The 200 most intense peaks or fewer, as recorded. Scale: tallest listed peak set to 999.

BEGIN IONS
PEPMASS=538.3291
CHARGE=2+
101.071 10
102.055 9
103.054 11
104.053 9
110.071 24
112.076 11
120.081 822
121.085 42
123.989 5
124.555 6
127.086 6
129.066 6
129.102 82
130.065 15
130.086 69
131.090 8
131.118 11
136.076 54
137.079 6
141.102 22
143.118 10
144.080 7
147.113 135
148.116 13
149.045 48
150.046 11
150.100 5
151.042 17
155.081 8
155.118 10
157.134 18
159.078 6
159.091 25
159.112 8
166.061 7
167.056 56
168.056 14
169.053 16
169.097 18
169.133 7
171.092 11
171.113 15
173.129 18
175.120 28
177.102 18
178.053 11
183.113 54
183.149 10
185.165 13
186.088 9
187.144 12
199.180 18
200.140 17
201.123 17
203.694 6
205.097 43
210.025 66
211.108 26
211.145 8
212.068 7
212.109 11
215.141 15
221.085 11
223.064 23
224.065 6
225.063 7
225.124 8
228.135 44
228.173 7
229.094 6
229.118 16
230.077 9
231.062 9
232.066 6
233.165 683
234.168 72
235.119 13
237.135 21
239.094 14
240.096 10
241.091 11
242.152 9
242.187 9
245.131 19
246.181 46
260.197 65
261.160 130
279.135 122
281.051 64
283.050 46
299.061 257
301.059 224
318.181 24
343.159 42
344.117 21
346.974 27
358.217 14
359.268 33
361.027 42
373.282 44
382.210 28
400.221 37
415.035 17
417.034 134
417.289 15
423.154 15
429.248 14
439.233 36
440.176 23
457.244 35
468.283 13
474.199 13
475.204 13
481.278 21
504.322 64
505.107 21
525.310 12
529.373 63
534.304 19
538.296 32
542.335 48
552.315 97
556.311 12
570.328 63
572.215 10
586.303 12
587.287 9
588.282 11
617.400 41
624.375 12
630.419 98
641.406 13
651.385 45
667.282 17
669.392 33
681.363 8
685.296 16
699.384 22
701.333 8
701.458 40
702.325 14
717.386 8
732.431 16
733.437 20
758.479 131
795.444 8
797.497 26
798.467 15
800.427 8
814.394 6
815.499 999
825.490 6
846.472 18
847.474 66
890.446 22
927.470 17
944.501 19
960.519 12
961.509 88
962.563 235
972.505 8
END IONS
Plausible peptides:
1. LFGGATLGLVK, probability 0.99
PTMs: none
Elemental formula: C51H86N12O13
Mass error: -0.1 ppm
Bond coverage: 9 of 10
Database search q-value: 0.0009
Order taken from the database: L7-G8
Assigned peaks: 101.071 internal GA-CO, 120.081 imm. F, 121.085 imm. F 13C, 129.066 internal GA, 129.102 y1-H2O, 130.086 y1-NH3, 131.090 y1-NH3 13C, 143.118 internal LG-CO, 147.113 y1, 148.116 y1 13C, 171.113 internal LG, 177.102 internal FG-CO, 186.088 internal GGA, 187.144 internal TL-CO, 205.097 internal FG, 215.141 internal TL, 233.165 a2, 234.168 a2 13C, 246.181 y2, 261.160 b2, 318.181 b3, 359.268 y3, 529.373 y5, 630.419 y6, 699.384 b8-H2O, 701.458 y7, 717.386 b8, 758.479 y8, 797.497 y9-H2O, 798.467 y9-NH3, 815.499 y9, 962.563 y10

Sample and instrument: Enzymatic digestion was performed using trypsin. Processing: isotope clusters collapsed and converted to charge 1; other peaks left as measured.